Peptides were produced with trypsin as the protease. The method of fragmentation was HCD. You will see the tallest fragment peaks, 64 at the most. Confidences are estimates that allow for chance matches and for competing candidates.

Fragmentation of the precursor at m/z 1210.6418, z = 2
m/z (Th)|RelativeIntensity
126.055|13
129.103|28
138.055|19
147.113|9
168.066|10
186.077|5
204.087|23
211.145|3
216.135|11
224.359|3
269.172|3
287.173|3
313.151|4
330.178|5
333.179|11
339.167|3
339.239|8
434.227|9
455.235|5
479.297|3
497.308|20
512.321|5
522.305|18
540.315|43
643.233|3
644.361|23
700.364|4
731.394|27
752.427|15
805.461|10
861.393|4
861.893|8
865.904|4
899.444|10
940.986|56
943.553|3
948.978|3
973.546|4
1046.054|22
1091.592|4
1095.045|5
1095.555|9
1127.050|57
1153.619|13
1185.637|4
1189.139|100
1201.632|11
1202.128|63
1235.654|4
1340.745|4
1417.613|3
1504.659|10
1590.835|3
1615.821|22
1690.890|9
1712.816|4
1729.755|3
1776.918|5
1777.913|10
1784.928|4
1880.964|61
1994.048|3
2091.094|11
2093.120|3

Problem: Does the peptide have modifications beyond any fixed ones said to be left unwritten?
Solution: Yes, report carbamylation on the N-terminus.

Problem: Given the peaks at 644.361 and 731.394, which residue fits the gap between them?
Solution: A difference of 87.033 is observed; it matches serine (S), residue mass 87.032.

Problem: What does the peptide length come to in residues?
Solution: Residue count: 23.

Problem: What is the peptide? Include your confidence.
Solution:
1. [+43.0058]-ASKPLPPAPAPDEYLVSPITGEK (99%)

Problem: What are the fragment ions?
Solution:
ion	m/z
y(1)-H2O	129.10
y(1)	147.11
int(PL)	211.15
int(SK)	216.14
b(3)-NH3	313.15
b(3)	330.18
y(3)	333.18
int(KPL)	339.24
y(4)	434.23
a(5)	512.32
b(5)-H2O	522.31
b(5)	540.32
y(6)	644.36
y(7)	731.39
b(8)	805.46
y(18)++	940.99
y(9)	943.55
b(10)	973.55
y(20)++	1046.05
y(22)++	1153.62
b(12)	1185.64
p-H2O++	1201.63
p-NH3++	1202.13
y(11)	1235.65
y(15)	1615.82
b(17)	1776.92
b(17) isotope	1777.91
y(18)	1880.96
y(19)	1994.05
y(20)	2091.09

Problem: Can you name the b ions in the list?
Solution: b3, b5, b8, b10, b12 and b17.

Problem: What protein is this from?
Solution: Splicing factor 3A subunit 1 (SF3A1, Q15459), residues 397 to 419.